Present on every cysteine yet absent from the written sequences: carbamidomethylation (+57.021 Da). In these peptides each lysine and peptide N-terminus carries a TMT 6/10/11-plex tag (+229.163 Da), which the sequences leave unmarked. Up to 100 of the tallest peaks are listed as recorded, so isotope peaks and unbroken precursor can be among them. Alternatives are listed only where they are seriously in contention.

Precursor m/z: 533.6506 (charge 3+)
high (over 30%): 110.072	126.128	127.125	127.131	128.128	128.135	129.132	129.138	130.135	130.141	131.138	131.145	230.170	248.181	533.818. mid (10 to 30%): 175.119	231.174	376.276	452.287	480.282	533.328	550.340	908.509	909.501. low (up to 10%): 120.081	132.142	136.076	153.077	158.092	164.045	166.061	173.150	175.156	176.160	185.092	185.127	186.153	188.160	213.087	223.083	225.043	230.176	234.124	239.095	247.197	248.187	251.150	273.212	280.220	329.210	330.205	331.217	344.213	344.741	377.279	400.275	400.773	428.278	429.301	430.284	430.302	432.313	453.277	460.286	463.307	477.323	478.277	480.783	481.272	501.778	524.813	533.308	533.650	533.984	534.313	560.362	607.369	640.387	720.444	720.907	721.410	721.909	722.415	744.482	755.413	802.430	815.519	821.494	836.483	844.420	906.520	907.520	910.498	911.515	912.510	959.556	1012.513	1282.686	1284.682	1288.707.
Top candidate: KEQDYTK, probability 90%
Mods: only the fixed ones; Formula: C63[13C]12H122N13[15N]3O21; Calculated mass: 1597.9284 Da; Intensity explained: 70%; Bond coverage: 5 of 6; Residues the ladder does not order: E2-Q3
Matched peaks: 376.28: y1 | 477.32: y2 | 640.39: y3 | 755.41: y4 | 1012.51: y6 | 959.56: b4 | 480.28: b4^2+ | 533.65: precursor^3+ | 136.08: Y immonium | 230.17: cleaved tag | 126.13: tag reporter | 127.13: tag reporter | 127.13: tag reporter | 128.13: tag reporter | 128.14: tag reporter | 129.13: tag reporter | 129.14: tag reporter | 130.14: tag reporter | 130.14: tag reporter | 131.14: tag reporter | 131.15: tag reporter | 132.14: tag reporter iso1 | 231.17: cleaved tag iso1 | 377.28: y1 iso1 | 480.78: b4^2+ iso1 | 533.98: precursor^3+ iso1

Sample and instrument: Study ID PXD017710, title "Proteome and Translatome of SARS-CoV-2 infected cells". This one is from Homo sapiens. Sample conditions: run type: fraction series; material: cells; fraction: 4. The protein sample was treated with trypsin for digestion. Instrument: Q Exactive HF, HCD.